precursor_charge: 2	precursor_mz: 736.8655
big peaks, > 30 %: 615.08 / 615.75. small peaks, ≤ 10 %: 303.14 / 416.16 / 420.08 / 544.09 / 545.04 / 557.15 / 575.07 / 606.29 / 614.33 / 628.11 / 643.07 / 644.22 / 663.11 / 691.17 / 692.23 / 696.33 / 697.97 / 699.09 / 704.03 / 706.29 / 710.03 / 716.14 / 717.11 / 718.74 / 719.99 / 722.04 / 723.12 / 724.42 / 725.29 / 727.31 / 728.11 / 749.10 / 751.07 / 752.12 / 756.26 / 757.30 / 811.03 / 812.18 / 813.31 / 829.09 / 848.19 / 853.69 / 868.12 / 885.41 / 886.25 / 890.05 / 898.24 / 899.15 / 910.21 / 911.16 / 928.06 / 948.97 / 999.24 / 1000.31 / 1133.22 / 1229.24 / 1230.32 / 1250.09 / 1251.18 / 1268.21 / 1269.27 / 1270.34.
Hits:
1. GWPSFFPAYSVSK, very likely
PTMs: none
Calculated monoisotopic mass: 1471.7136 Da
Cleavages seen: 3 of 12
Measured neutral mass: 1471.716 Da
Stretches of unproven order: G1-W2, P3-F5, P7-K13
Fragment ions: 575.07 -> b5+, 615.75 -> y11++, 704.03 -> b6-H2O+, 722.04 -> b6+, 723.12 -> b6+ isotope, 751.07 -> y7+, 898.24 -> y8+

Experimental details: The enzyme used for digestion was trypsin. Ion dissociation was performed by CID. Expect fragment mass errors of up to 0.5 m/z.